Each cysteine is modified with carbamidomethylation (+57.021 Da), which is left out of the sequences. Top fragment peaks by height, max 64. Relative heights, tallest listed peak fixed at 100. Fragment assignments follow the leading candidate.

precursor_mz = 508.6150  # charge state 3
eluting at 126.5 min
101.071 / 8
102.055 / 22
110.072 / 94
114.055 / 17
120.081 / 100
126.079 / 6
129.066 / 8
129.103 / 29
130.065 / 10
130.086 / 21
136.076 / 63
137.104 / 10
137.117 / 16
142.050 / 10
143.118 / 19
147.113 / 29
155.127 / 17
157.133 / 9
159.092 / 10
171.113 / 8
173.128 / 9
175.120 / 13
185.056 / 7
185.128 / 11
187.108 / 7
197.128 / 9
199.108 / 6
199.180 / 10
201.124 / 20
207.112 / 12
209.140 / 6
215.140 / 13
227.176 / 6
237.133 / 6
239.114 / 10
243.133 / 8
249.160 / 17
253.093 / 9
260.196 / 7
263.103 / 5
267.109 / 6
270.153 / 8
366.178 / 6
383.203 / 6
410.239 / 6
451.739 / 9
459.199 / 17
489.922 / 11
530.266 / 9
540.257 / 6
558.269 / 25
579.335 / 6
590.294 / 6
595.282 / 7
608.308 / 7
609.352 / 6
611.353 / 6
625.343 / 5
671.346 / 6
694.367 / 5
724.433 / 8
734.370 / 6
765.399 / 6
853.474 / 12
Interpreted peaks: 147.113: y1, 173.128: y3 2+, 611.353: y5, 724.433: y6, 853.474: y7, 410.239: y10 3+, 239.114: b2, 459.199: b4, 558.269: b5, 671.346: b6, 590.294: b10 2+, 129.103: y1-H2O, 130.086: y1-NH3, 540.257: b5-H2O, 366.178: int(Q[+0.9840]HV), 102.055: immonium E, 110.072: immonium H, 136.076: immonium Y
Possible identities:
1. HTGYVIELQ[+0.9840]HVVK (high)
Theoretical neutral mass: 1522.8144 Da
Precursor mass error: +5.8 ppm
Intensity explained: 42%
Bond coverage: 9 of 12
Protein match: Glutamine--tRNA ligase (QARS1, P47897)
Residues: 640-652
Measured neutral mass: 1522.823 Da

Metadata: The origin of the sample is Homo sapiens. Conditions of this sample: material: formalin-fixed paraffin-embedded tumor tissue; clinical group: diffuse large B-cell lymphoma; mixed: patient tumor and super-SILAC cell line standard; extract: tryptic peptides, strong anion exchange fractionation. The protease used was trypsin. MS2 fragmentation method: HCD.